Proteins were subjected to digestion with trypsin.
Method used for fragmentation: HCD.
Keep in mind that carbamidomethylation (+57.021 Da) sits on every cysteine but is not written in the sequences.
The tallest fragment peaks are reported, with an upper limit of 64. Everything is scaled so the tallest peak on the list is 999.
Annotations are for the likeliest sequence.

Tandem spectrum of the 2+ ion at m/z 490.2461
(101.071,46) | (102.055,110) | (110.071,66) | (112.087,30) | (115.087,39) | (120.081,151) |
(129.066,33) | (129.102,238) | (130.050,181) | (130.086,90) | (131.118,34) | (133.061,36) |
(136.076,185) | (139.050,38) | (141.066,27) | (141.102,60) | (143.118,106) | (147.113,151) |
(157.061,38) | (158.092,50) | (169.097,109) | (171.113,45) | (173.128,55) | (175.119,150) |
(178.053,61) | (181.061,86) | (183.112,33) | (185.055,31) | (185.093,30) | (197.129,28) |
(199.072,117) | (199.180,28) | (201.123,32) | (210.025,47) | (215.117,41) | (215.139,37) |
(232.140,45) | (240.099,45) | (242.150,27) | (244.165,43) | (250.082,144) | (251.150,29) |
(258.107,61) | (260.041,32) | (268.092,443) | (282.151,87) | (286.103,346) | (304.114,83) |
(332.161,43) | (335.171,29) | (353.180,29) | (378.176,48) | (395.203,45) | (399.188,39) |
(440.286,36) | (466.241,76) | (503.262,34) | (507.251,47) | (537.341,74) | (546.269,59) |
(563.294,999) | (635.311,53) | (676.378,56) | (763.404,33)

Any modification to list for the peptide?
The answer is yes: acetylation on the N-terminus.

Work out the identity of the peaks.
y1 at 175.119 | y2 at 232.140 | y3 at 395.203 | y4 at 466.241 | y5 at 563.294 | y5^2 at 282.151 | y6 at 676.378 | y7 at 763.404 | b1 at 130.050 | b3 at 304.114 | y1-17 at 158.092 | y2-17 at 215.117 | y3-17 at 378.176 | y5-17 at 546.269 | b2-18 at 199.072 | b3-18 at 286.103 | b4-18 at 399.188 | a1 at 102.055 | PA-28 internal at 141.102 | PA internal at 169.097 | SL-28 internal at 173.128 | SL-18 internal at 183.112 | SL internal at 201.123 | PAY internal at 332.161 | imm(R-17) at 112.087 | imm(Y) at 136.076

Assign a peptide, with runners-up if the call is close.
(ac)-SSSLPAYGR (prob. 99%)

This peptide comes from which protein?
Dematin (DMTN, Q08495), residues 287 to 295.